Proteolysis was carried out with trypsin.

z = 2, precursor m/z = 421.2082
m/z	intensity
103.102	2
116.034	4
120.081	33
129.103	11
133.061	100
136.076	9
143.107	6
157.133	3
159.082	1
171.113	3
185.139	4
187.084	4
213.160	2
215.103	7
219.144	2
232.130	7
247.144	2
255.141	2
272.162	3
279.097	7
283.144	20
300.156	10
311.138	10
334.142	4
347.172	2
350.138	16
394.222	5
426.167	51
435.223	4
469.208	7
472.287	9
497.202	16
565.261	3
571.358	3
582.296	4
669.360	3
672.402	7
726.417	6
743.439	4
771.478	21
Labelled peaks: y1 (133.061); y2 (232.130); b2 (311.138); b3 (426.167); b4 (497.202); y1-NH3 (116.034); y2-NH3 (215.103); a2 (283.144); a4 (469.208); int. IV (213.160); int. YD (279.097); int. DAI (300.156); F immonium (120.081); Y immonium (136.076)
Assignment: FYDAIVN
Posterior probability: 95%
Other contenders: nothing close
Mods: none
Calculated mass: 840.4018 Da
Precursor mass error: +0.1 ppm
Intensity explained: 68%
Neutral mass: 840.402 Da
Order not fixed by the main ion series: F1-Y2